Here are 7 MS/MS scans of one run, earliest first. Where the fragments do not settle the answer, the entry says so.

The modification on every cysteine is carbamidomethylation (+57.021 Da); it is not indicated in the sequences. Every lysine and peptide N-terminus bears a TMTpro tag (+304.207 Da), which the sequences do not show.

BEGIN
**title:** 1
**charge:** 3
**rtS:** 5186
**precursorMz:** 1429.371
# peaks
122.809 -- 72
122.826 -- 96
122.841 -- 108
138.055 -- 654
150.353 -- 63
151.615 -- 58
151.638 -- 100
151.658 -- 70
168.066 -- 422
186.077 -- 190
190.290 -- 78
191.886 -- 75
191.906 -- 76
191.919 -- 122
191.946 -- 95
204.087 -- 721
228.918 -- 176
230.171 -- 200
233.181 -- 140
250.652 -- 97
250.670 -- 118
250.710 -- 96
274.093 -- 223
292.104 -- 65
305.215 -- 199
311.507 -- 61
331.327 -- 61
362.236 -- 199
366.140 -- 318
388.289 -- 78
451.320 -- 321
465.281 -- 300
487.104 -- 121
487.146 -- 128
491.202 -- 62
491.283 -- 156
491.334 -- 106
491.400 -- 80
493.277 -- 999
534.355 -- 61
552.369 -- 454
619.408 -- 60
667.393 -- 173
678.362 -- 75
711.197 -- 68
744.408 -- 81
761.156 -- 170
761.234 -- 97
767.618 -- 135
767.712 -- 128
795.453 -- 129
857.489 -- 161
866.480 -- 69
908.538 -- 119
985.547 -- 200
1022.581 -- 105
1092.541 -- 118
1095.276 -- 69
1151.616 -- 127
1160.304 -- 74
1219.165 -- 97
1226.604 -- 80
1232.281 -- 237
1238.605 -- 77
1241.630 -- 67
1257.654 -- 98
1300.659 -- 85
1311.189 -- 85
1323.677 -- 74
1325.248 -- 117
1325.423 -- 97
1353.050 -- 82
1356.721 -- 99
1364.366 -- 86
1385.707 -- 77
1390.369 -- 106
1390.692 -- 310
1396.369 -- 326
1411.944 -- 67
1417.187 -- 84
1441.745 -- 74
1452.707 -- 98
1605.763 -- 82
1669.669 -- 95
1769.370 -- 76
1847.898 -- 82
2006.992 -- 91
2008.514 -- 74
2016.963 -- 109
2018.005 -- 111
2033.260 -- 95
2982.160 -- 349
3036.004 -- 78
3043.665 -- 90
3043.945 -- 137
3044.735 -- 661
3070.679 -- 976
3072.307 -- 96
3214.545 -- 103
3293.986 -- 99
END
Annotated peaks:
451.320 → y1+ +K
552.369 → y2+ +T
667.393 → y3+ +D
795.453 → y4+ +Q
908.538 → y5+ +L
1022.581 → y6+ +N
1151.616 → y7+ +E
1323.677 → y9+ +GD
1452.707 → y10+ +E
362.236 → b1+ +G
493.277 → b2+ +M
744.408 → b5+ +PPG
857.489 → b6+ +L
985.547 → b7+ +Q
1257.654 → b10+ +GQS
1356.721 → b11+ +V
1417.187 → b22++
534.355 → y2-H2O+
1092.541 → y14-H3PO4++
1847.898 → y30-H3PO4++
465.281 → a2+
1396.369 → precursor-H3PO4+++
305.215 → cleaved tag
ID: GMPPGLQGQSVSSGSSEIKS[Phospho]DDEGDENLQDTK at M+1 [0.55] or GMPPGLQGQSVSSGS[Phospho]SEIKSDDEGDENLQDTK at M+1 [0.15] or GMPPGLQGQSVSSGSS[Phospho]EIKSDDEGDENLQDTK at M+1 [0.15] or GMPPGLQGQSVSS[Phospho]GSSEIKSDDEGDENLQDTK at M+1 [0.10]
The fragments leave the site open.

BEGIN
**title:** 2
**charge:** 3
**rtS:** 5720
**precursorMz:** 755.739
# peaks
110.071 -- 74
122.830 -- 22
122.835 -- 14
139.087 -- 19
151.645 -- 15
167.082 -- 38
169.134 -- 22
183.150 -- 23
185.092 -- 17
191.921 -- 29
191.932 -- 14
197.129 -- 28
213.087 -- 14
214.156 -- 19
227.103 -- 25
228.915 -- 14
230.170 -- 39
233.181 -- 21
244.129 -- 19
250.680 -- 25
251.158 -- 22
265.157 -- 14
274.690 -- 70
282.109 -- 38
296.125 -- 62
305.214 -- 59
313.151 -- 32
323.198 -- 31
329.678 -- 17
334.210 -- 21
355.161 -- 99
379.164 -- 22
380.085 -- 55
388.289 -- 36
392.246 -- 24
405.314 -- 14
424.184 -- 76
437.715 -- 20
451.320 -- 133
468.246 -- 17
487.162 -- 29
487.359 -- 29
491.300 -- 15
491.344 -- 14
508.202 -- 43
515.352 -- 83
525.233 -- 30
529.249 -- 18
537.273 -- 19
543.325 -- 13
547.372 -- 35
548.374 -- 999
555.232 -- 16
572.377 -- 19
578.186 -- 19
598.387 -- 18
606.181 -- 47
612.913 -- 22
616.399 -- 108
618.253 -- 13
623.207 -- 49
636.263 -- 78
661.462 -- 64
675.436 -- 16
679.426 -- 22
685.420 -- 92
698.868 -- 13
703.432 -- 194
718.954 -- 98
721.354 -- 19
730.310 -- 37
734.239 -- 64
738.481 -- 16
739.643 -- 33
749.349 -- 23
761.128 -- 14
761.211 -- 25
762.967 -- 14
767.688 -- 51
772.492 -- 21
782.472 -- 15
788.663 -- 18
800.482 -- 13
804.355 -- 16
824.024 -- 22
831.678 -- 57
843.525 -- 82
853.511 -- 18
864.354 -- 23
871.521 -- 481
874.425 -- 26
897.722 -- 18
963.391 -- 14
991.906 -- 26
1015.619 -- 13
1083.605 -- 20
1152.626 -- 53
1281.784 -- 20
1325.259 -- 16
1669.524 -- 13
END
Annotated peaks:
451.320 → y1+ +K
548.374 → y2+ +P
274.690 → y2++
661.462 → y3+ +I
1015.619 → y6+ +PEQ
515.352 → b2+ +PL
616.399 → b3+ +T
703.432 → b4+ +S
800.482 → b5+ +P
871.521 → b6+ +A
1083.605 → b8+ +PD
772.492 → y4-NH3+
598.387 → b3-H2O+
685.420 → b4-H2O+
782.472 → b5-H2O+
853.511 → b6-H2O+
1152.626 → b9-H3PO4+
487.359 → a2+
675.436 → a4+
843.525 → a6+
167.082 → int(SP-H2O)
185.092 → int(SP)
213.087 → int(PD)
227.103 → int(PE)
355.161 → int(PEQ)
380.085 → int(PDS[Phospho])
468.246 → int(PEQI)
606.181 → int(PDS[Phospho]PE)
734.239 → int(PDS[Phospho]PEQ)
305.214 → cleaved tag
ID: PLTSPAPDS[Phospho]PEQIPK [0.99]

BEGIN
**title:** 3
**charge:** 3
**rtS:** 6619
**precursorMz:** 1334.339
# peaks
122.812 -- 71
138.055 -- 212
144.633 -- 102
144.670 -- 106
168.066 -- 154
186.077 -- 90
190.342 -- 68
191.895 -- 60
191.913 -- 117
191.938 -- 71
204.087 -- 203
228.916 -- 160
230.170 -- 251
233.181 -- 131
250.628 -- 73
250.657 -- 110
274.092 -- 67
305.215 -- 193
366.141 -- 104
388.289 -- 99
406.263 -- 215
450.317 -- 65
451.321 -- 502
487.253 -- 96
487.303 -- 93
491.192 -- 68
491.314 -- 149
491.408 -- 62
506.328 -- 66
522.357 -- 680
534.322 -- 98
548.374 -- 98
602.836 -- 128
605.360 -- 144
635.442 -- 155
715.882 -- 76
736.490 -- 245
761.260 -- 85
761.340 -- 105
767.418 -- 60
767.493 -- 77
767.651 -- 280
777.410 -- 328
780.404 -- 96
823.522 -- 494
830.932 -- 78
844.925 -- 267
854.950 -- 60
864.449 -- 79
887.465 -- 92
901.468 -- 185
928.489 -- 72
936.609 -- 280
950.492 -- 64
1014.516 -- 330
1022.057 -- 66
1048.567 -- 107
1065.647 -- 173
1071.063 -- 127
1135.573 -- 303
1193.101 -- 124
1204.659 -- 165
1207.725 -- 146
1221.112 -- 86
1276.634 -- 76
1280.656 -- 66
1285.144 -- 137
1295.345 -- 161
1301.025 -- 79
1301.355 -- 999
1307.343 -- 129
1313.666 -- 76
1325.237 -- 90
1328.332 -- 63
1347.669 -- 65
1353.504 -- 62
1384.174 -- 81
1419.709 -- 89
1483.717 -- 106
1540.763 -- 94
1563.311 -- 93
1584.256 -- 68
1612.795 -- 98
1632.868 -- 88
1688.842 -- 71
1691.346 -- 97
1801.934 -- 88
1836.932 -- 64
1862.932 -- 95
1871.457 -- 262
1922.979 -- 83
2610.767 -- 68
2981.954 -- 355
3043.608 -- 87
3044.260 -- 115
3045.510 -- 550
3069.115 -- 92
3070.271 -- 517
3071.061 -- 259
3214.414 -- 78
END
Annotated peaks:
451.321 → y1+ +K
522.357 → y2+ +A
635.442 → y3+ +I
736.490 → y4+ +T
823.522 → y5+ +S
936.609 → y6+ +I
1065.647 → y7+ +E
1207.725 → y9+ +AA
1612.795 → y27++
406.263 → b1+ +T
534.322 → b3+ +GA
605.360 → b4+ +A
777.410 → b6+ +GD
864.449 → b7+ +S
1048.567 → b9+ +LA
1204.659 → b10+ +R
602.836 → b10++
715.882 → b12++ +PE
780.404 → b13++ +E
1688.842 → b14+ +E
844.925 → b14++
1801.934 → b15+ +L
901.468 → b15++
1014.516 → b17++ +PE
1071.063 → b18++ +I
1135.573 → b19++ +E
1193.101 → b20++ +N[Deamidated]
1276.634 → b22-H2O++
1384.174 → b25-H3PO4++
1540.763 → b28-H3PO4++
1584.256 → b29-H3PO4++
1691.346 → b31-H3PO4++
506.328 → a3+
1328.332 → precursor-H2O+++
305.215 → cleaved tag
ID: TGAAGDSLARPEEELPEIEN[Deamidated]GQGS[Phospho]AAEISTIAK [0.35] or TGAAGDSLARPEEELPEIENGQ[Deamidated]GS[Phospho]AAEISTIAK [0.30] or TGAAGDSLARPEEELPEIENGQGS[Phospho]AAEISTIAK at M+1 [0.20]
The 1 Da shift has two readings: isotope or deamidation.

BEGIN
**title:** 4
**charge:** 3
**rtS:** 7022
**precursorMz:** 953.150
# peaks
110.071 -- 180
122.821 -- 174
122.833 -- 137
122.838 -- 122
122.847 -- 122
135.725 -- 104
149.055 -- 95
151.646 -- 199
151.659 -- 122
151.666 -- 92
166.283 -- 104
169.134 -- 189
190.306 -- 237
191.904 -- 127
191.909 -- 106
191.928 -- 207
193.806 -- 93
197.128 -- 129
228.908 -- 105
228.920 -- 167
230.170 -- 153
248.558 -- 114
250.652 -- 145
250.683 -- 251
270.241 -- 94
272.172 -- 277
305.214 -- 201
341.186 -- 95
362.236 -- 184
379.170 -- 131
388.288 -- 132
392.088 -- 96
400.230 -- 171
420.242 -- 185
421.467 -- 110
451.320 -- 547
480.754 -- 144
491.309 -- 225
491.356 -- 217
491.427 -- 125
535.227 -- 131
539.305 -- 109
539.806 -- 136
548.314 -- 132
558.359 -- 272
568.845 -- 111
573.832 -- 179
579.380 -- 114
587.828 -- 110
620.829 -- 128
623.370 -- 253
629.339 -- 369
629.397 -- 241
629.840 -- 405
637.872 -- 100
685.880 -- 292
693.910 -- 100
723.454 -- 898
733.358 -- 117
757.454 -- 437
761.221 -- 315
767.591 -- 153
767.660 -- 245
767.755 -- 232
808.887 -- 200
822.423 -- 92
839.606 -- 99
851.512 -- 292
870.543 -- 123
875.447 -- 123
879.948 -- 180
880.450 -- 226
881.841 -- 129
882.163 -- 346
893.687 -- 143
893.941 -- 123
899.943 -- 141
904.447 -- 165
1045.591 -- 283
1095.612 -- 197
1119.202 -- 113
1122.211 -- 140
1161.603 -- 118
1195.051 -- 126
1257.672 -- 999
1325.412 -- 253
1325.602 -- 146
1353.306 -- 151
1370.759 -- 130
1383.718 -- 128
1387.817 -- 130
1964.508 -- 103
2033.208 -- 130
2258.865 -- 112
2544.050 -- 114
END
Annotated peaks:
272.172 → y2+ +PR
400.230 → y3+ +Q
723.454 → y6+ +PLL
851.512 → y7+ +Q
1045.591 → y9+ +GH
1257.672 → y11+ +PN[Deamidated]
629.339 → y11++
1370.759 → y12+ +L
685.880 → y12++
362.236 → b1+ +G
558.359 → b3+ +PV
629.397 → b4+ +A
757.454 → b5+ +Q
870.543 → b6+ +L
620.829 → y11-NH3++
535.227 → int(PN[Deamidated]GHQ)
110.071 → imm. H
305.214 → cleaved tag
629.840 → y11++ M+1
ID: GPVAQLS[Phospho]S[Phospho]SPVLPN[Deamidated]GHQPLLQPR [0.90]

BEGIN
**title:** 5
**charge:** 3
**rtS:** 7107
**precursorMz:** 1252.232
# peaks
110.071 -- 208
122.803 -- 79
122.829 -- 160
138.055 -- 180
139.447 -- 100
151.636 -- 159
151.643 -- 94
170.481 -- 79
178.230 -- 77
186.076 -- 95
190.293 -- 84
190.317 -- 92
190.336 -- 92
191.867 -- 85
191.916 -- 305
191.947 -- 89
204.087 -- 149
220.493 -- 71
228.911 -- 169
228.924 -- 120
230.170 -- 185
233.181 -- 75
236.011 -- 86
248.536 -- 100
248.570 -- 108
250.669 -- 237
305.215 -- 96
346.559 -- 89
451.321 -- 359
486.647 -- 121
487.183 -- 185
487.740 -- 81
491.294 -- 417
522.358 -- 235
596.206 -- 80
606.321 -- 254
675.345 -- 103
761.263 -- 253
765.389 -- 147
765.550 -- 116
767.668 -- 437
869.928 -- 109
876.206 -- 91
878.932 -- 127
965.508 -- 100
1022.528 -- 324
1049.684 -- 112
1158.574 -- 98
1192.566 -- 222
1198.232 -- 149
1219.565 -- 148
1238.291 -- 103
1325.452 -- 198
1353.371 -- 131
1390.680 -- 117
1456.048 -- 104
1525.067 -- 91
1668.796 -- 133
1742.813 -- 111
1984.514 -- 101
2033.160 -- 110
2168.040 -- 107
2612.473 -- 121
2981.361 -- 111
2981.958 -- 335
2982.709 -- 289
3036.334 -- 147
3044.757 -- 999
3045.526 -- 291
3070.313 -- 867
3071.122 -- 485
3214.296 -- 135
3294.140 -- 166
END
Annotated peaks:
451.321 → y1+ +K
522.358 → y2+ +A
765.389 → y3+ +Y[Phospho]
965.508 → y5+ +SL
1022.528 → y6+ +G
878.932 → y13++
2981.361 → y24+
491.294 → b1+ +W
606.321 → b2+ +D
869.928 → y13-H2O++
675.345 → b3-H3PO4+
3214.296 → b25-H2O+
110.071 → imm. H
305.215 → cleaved tag
ID: WDS[Phospho]YENM[Oxidation]SADGEVLHTQGPVDGSLY[Phospho]AK at M+1 [0.50] or WDSY[Phospho]ENM[Oxidation]SADGEVLHTQGPVDGSLY[Phospho]AK at M+1 [0.20] or WDSYENM[Oxidation]S[Phospho]ADGEVLHTQGPVDGSLY[Phospho]AK at M+1 [0.10]
The fragments leave the site open.

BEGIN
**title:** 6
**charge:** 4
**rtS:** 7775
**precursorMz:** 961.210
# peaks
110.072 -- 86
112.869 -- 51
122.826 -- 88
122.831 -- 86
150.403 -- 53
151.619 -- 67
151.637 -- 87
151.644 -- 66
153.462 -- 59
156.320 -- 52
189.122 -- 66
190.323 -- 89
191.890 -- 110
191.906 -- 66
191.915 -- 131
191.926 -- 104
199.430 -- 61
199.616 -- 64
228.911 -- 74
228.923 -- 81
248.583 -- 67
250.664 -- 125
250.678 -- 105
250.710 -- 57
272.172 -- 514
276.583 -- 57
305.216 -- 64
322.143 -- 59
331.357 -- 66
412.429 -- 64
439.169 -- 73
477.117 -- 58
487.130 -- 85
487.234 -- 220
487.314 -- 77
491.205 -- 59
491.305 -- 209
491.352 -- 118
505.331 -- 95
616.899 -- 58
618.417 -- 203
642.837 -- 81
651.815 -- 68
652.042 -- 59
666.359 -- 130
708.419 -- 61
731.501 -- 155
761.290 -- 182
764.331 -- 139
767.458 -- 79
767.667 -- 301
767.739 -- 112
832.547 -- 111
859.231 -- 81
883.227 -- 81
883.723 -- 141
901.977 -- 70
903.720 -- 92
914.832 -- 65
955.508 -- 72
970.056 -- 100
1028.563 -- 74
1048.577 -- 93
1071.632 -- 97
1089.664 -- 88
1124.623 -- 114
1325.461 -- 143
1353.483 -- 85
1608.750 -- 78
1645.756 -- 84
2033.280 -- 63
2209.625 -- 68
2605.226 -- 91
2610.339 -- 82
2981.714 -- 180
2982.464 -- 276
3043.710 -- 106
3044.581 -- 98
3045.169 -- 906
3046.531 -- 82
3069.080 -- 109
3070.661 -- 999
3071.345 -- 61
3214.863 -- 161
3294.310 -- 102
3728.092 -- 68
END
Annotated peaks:
272.172 → y2+ +PR
439.169 → y3+ +S[Phospho]
764.331 → y6+ +PLD
505.331 → b2+ +SL
618.417 → b3+ +I
731.501 → b4+ +L
832.547 → b5+ +T
666.359 → y6-H3PO4+
487.314 → b2-H2O+
110.072 → imm. H
305.216 → cleaved tag
ID: SLILTS[Phospho]TSPTLPRPHS[Phospho]PLPGHLGSS[Phospho]PLDS[Phospho]PR [0.50] or SLILTSTSPT[Phospho]LPRPHS[Phospho]PLPGHLGSS[Phospho]PLDS[Phospho]PR [0.10] or SLILTS[Phospho]TSPTLPRPHS[Phospho]PLPGHLGS[Phospho]SPLDS[Phospho]PR [0.10] or SLILTSTS[Phospho]PT[Phospho]LPRPHS[Phospho]PLPGHLGSSPLDS[Phospho]PR [0.05]
The fragments leave the site open.

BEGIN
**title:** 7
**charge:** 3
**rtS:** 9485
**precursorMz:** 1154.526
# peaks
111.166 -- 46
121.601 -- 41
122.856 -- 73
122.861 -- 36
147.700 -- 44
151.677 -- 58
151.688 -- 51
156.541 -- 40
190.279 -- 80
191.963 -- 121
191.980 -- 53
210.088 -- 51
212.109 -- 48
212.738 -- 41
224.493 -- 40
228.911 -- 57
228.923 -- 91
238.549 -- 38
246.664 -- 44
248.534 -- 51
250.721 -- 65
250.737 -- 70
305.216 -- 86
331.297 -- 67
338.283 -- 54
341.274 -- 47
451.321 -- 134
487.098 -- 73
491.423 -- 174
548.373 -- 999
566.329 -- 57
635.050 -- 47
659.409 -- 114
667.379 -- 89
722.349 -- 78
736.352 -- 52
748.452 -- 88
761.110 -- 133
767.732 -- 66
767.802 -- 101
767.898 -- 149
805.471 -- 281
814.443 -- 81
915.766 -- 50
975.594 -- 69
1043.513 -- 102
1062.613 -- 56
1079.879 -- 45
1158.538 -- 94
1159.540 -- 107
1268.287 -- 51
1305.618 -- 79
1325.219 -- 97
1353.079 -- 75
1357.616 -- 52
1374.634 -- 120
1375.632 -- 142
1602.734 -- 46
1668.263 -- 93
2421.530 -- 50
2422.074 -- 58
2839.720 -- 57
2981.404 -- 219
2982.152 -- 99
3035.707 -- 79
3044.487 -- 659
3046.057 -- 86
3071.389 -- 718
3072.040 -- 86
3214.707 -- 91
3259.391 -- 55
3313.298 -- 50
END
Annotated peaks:
451.321 → y1+ +K
548.373 → y2+ +P
748.452 → y4+ +AE
805.471 → y5+ +G
975.594 → y7+ +GL
1062.613 → y8+ +S
566.329 → b2+ +NF
667.379 → b3+ +T
814.443 → b4+ +F
1043.513 → b6+ +ND
1158.538 → b7+ +D
1305.618 → b8+ +F
659.409 → y3-H2O+
1374.634 → b9-H3PO4+
305.216 → cleaved tag
1159.540 → b7+ M+1
1375.632 → b9-H3PO4+ M+1
ID: NFTFNDDFS[Phospho]PS[Phospho]STSSADLSGLGAEPK at M+2 [0.15] or NFTFNDDFS[Phospho]PSS[Phospho]TSSADLSGLGAEPK at M+2 [0.15] or NFTFNDDFS[Phospho]PSSTS[Phospho]SADLSGLGAEPK at M+2 [0.15] or NFTFNDDFS[Phospho]PSSTSS[Phospho]ADLSGLGAEPK at M+2 [0.15]
The fragments leave the site open.

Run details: Species: Mus musculus. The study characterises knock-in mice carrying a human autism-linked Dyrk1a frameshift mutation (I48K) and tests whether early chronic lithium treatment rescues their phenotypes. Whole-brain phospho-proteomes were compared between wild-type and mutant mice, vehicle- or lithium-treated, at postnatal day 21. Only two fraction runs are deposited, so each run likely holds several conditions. Digestion protease: trypsin. Mass spectrometer: Orbitrap Fusion. Fragmentation method: HCD.